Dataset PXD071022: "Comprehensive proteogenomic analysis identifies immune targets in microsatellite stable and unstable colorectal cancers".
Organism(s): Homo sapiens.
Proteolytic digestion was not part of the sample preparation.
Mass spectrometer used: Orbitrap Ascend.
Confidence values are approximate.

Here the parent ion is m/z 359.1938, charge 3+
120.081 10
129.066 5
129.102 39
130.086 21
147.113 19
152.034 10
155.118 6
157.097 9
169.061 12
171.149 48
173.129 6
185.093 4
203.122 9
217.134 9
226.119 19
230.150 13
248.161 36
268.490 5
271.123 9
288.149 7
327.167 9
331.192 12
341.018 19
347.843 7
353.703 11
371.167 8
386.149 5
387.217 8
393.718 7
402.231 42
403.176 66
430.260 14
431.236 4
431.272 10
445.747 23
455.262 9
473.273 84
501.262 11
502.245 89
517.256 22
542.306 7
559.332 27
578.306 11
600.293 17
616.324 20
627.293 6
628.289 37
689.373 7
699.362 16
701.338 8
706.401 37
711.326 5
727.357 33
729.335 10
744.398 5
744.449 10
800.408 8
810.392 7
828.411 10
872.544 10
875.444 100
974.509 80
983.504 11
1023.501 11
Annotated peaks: 147.113 [y1 +K]; 431.272 [y3 +QR]; 559.332 [y4 +Q]; 706.401 [y5 +F]; 353.703 [y5++]; 402.231 [y6++ +P]; 268.490 [y6+++]; 445.747 [y7++ +S]; 129.102 [y1-H2O]; 130.086 [y1-NH3]; 542.306 [y4-NH3]; 689.373 [y5-NH3]; 393.718 [y6-NH3++]; 501.262 [y8-NH3++]; 169.061 [b2-NH3]; 627.293 [b6-H2O]; 120.081 [immonium F]
Assignment: GQSPFQQRK (0.99)
Modifications: none
Monoisotopic mass: 1074.5570 Da
Bond coverage: 6 of 8
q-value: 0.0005
Neutral mass: 1074.560 Da
Order not shown by the fragments: G1-Q2, Q7-R8
Likely co-fragmented peptide: VVMRDPQTK (3+, m/z 358.53): 248.161 [y2]; 473.273 [y4]; 744.398 [y6]; 875.444 [y7]; 974.509 [y8]